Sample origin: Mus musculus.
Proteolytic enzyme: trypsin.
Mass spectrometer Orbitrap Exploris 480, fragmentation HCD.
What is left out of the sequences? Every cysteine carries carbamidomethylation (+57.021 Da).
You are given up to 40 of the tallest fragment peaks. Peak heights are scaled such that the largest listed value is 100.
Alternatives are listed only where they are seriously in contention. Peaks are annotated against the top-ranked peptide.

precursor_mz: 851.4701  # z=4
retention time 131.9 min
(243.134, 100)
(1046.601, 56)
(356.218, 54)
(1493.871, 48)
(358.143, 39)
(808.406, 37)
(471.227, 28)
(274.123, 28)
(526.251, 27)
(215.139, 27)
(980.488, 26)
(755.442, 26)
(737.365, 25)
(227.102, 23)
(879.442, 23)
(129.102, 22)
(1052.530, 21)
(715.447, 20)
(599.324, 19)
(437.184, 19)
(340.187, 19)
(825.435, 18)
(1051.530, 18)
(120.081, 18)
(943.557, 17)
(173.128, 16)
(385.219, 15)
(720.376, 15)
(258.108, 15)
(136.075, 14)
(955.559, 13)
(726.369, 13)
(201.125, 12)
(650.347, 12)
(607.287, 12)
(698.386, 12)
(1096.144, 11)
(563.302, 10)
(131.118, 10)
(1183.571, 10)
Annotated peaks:
y3 +HTK 385.219
y7 755.442
y9 +TV 955.559
y15 1493.871
y20^2 1046.601
b2 +IE 243.134
b3 +I 356.218
y1-H2O 129.102
a2 215.139
int. PEL 340.187
int. MPE 358.143
int. EIMP 471.227
int. PELAD 526.251
int. PMEIK 599.324
Candidate peptides:
#1 IEIMPELADSLVPMEIKPGISLATVSAVLHTK [90%]
Elemental formula: C153H260N36O46S2; Mass error: -1.2 ppm; Bond coverage: 7 of 31; Protein: Integrator complex subunit 9 (Ints9, Q8K114); Position in protein: 516-547; Taxon: Mus musculus; Precursor neutral mass: 3401.851 Da; Stretches of unproven order: I1-E2, M4-V12, P13-K17, P18-A23, T24-V25, S26-L29, H30-K32
Probably co-isolated: LCYVALDFEQEMATAASSSSLEK (3+), giving b2 274.123, b3 437.184, y5 563.302, b5 607.287, b6 720.376, y7 737.365, y8 808.406, y9 879.442, y10 980.488, y11 1051.530